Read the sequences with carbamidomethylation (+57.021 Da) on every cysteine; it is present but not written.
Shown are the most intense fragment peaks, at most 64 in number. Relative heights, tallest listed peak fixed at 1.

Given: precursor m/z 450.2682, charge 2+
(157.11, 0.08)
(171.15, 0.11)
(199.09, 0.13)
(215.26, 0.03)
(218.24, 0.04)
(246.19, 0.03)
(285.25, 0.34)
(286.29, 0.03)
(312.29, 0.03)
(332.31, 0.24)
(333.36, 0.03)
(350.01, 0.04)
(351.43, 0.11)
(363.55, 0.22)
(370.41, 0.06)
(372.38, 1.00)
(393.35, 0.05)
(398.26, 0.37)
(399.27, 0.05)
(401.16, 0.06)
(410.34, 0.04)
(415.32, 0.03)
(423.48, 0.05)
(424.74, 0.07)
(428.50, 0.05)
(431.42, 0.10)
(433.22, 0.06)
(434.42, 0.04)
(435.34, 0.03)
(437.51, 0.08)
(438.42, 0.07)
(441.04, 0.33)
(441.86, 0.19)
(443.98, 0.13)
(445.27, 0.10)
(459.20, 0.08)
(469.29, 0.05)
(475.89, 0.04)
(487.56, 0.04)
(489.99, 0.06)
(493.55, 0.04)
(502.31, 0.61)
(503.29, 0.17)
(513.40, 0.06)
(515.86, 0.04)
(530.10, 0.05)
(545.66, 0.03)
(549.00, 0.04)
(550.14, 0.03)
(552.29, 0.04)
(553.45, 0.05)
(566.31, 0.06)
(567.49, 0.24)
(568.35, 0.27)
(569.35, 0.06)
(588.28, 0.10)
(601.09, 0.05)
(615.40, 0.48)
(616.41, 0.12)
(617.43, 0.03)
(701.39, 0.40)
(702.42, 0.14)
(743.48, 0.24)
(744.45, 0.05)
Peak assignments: y(2) +AK = 218.24; y(3) +N = 332.31; y(4) +I = 445.27; y(5) +G = 502.31; y(6) +I = 615.40; y(7) +Q = 743.48; y(7)^2 = 372.38; b(2) +GV = 157.11; b(3) +Q = 285.25; b(4) +I = 398.26; b(6) +GI = 568.35; precursor-H2O^2 = 441.04; b(4) iso1 = 399.27; y(5) iso1 = 503.29; b(6) iso1 = 569.35; y(6) iso1 = 616.41; y(7) iso1 = 744.45
Peptide: GVQIGINAK
Est. probability: 0.99
Elemental formula: C39H70N12O12
Error: -2.0 ppm
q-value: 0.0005
Observed mass: 898.522 Da
Order not shown by the fragments: G1-V2, A8-K9

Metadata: The sample under study is from Magallana gigas. Recorded for this sample: material: gill mitochondria; extract: phosphoprotein-enriched mitochondrial proteins. Cleaved with trypsin. Fragment tolerance: 0.5 m/z.